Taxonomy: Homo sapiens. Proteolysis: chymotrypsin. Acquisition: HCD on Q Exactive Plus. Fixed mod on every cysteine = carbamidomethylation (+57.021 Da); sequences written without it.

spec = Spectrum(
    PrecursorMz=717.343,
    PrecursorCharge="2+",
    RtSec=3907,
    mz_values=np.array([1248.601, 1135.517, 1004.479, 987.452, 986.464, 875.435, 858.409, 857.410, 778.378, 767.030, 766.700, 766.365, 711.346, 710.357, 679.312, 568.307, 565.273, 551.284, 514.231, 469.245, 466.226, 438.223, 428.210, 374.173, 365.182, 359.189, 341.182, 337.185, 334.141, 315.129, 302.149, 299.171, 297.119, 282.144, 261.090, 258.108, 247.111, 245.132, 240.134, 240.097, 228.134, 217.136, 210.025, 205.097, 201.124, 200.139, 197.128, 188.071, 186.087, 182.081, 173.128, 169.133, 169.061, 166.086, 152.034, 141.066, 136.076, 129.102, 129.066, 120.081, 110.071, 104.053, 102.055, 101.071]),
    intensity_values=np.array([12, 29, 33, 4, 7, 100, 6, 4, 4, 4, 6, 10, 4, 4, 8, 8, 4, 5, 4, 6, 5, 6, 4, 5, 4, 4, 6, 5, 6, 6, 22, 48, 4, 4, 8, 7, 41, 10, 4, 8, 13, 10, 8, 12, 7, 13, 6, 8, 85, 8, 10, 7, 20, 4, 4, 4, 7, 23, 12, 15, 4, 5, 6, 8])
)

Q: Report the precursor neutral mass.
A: Evaluating 2 × (m/z − 1.00728) gives 1432.671 Da.

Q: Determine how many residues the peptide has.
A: The peptide has 12 residues.

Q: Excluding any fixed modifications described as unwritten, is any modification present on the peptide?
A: No modification to report.

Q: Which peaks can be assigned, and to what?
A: y1 at 166.086, y4 at 565.273, y5 at 679.312, y6 at 778.378, y7 at 875.435, y7++ at 438.223, y8 at 1004.479, y9 at 1135.517, y10 at 1248.601, b2 at 186.087, b3 at 299.171, y7-NH3 at 858.409, y8-H2O at 986.464, y8-NH3 at 987.452, b2-NH3 at 169.061, b3-NH3 at 282.144, internal PV-CO at 169.133, internal PV at 197.128, internal LM-CO at 217.136, internal LM at 245.132, internal ME at 261.090, internal LME at 374.173, internal PVNREN at 710.357, imm Q at 101.071, imm E at 102.055, imm M at 104.053, imm F at 120.081

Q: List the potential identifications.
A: GQLMEPVNRENF
Estimated confidence: almost certain, 99%
Not ruled out: nothing close